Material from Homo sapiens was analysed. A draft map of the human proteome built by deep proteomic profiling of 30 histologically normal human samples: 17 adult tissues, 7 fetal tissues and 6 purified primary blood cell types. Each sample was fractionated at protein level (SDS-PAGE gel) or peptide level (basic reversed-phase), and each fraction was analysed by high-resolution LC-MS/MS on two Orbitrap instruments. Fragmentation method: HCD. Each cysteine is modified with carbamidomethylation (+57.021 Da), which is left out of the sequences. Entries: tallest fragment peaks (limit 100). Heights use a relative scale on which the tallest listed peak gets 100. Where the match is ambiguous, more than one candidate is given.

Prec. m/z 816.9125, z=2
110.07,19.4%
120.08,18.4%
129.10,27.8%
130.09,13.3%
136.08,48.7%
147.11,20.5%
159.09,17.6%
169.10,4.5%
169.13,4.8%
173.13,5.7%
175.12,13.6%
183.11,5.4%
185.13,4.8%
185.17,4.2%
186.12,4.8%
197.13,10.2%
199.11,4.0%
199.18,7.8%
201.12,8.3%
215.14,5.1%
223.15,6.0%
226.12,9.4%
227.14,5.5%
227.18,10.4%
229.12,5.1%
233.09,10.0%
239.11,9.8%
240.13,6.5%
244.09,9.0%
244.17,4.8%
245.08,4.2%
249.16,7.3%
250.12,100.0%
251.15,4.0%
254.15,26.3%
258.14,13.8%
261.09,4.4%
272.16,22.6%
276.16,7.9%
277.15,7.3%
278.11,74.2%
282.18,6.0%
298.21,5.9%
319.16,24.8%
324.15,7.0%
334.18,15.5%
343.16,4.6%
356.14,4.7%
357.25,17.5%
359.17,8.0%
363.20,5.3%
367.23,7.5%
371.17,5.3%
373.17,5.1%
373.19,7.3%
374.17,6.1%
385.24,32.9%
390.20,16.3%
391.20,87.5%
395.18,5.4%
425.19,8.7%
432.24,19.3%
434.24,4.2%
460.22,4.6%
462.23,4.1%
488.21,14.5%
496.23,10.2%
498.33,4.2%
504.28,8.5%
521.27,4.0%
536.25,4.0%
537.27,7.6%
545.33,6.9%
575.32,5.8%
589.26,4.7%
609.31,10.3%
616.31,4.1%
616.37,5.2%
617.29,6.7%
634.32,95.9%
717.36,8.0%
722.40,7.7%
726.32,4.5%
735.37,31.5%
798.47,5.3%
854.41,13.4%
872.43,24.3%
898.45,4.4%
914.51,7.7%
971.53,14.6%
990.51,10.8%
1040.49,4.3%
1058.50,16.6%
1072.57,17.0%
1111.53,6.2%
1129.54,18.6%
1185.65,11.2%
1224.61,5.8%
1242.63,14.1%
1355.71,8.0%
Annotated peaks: 147.11 = y1, 276.16 = y2, 390.20 = y3, 537.27 = y4, 634.32 = y5, 735.37 = y6, 872.43 = y7, 1058.50 = y8, 1129.54 = y9, 1242.63 = y10, 1355.71 = y11, 278.11 = b2, 391.20 = b3, 504.28 = b4, 575.32 = b5, 898.45 = b7, 129.10 = y1-H2O, 130.09 = y1-NH3, 258.14 = y2-H2O, 373.17 = y3-NH3, 616.31 = y5-H2O, 617.29 = y5-NH3, 717.36 = y6-H2O, 854.41 = y7-H2O, 1040.49 = y8-H2O, 1111.53 = y9-H2O, 1224.61 = y10-H2O, 261.09 = b2-NH3, 373.19 = b3-H2O, 374.17 = b3-NH3, 250.12 = a2, 363.20 = a3, 185.13 = int. LA, 199.11 = int. TP, 199.18 = int. LL-CO, 227.18 = int. LL, 239.11 = int. HT, 244.09 = int. NE, 249.16 = int. YL-CO, 277.15 = int. YL, 298.21 = int. LLA, 324.15 = int. WH, 359.17 = int. PFN, 395.18 = int. AWH, 425.19 = int. WHT, 460.22 = int. TPFN, 488.21 = int. PFNE, 496.23 = int. AWHT, 110.07 = imm(H), 120.08 = imm(F), 136.08 = imm(Y), 159.09 = imm(W)
Peptide call: NYLLAWHTPFNEK
Probability correct: 0.99
Also possible: none found
Mods: none
Molecular formula: C78H109N19O20
Precursor error: +0.5 ppm
Intensity explained: 67%
Backbone bonds with an ion: 11 of 12
Organism: Homo sapiens
Measured neutral mass: 1631.810 Da
Stretches of unproven order: N1-Y2